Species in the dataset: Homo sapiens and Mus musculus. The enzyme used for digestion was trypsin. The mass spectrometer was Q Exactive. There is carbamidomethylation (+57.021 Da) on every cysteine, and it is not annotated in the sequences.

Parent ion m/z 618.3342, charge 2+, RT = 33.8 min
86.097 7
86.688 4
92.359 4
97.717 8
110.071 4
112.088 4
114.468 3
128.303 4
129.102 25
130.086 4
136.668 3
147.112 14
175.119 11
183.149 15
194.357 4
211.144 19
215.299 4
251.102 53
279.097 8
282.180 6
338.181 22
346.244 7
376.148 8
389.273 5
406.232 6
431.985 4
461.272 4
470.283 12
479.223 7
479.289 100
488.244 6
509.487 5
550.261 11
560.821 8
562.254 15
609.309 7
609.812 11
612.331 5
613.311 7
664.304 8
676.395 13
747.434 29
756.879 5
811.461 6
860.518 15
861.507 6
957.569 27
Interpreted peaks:
147.112: y1
346.244: y3
461.272: y4
676.395: y6
747.434: y7
860.518: y8
957.569: y9
479.289: y9^2+
560.821: y10^2+
279.097: b2
376.148: b3
129.102: y1-18
130.086: y1-17
470.283: y9-18^2+
251.102: a2
183.149: internal PL-28
211.144: internal PL
282.180: internal PLA
612.331: internal PLASKD
86.097: L/I immonium
First choice: DYPLASKDAKK, firm, 99%
Mods: none; Chemical formula: C55H90N14O18; Theoretical neutral mass: 1234.6558 Da; Matched intensity: 67%; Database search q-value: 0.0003; Order not shown by the fragments: S6-K7, A9-K10